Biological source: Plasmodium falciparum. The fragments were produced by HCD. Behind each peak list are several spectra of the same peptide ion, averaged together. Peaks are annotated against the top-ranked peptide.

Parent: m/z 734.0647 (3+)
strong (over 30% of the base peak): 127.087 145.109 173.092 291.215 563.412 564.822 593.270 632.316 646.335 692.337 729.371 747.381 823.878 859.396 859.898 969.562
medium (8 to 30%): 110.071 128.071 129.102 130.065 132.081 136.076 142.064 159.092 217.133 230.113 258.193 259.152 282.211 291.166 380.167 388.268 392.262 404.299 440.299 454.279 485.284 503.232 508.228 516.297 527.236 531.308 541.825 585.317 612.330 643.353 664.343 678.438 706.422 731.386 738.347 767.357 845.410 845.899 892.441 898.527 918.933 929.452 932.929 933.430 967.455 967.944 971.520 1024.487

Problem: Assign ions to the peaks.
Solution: 291.215 is y1; 563.412 is y2; 145.109 is intact tag; 632.316 is b4; 969.562 is y6; 898.527 is y5; 485.284 is y6^2; 136.076 is Y immonium; 282.211 is y2^2; 731.386 is b5; 971.520 is y14^2; 678.438 is y3; 541.825 is y7^2; 259.152 is b1

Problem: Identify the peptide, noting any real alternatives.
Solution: (+144.10)-NPFEVNC(+57.02)LIAGYDK(+144.10)K(+144.10) (99%)

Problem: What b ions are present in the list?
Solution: b1, b4 and b5.

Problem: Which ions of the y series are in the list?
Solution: y1, y2, y3, y5, y6, y7 and y14.